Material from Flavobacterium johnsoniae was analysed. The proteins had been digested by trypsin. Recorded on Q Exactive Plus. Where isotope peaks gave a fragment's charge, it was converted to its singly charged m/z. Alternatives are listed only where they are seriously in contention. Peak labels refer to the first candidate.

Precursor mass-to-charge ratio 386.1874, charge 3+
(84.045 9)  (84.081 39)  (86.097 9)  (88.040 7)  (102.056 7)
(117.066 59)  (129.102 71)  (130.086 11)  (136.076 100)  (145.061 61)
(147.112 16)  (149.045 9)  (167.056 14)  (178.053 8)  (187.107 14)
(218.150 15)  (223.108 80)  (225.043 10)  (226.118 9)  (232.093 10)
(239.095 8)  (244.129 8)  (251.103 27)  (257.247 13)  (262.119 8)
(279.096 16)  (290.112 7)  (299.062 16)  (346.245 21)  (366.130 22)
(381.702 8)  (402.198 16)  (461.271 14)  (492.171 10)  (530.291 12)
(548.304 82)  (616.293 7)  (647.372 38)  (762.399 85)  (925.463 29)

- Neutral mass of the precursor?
  1155.540 Da, i.e. (m/z − 1.00728) × 3.

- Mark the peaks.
  imm. K-NH3 = 84.081, imm. D = 88.040, a2 = 117.066, y1-H2O = 129.102, y1-NH3 = 130.086, imm. Y = 136.076, b2 = 145.061, y1 = 147.112, VS internal = 187.107, y2 = 218.150, SY-CO internal = 223.108, b3 = 232.093, DK internal = 244.129, SY internal = 251.103, YD internal = 279.096, y3 = 346.245, SYD internal = 366.130, y7(2+) = 381.702, SDKA internal = 402.198, y4 = 461.271, b5-H2O = 492.171, y5-H2O = 530.291, y5 = 548.304, y6 = 647.372, y7 = 762.399, y8 = 925.463

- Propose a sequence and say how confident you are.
  SGSYDVSDKAK (prob. 99%)

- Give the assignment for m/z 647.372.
  Ion y6 is the peak at m/z 647.372: the last 6 residues (VSDKAK), charge 1+.

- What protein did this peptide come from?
  Chemotaxis protein MotB (SAMN05444388_11065, A0A1M5SNU0), residues 153 to 163.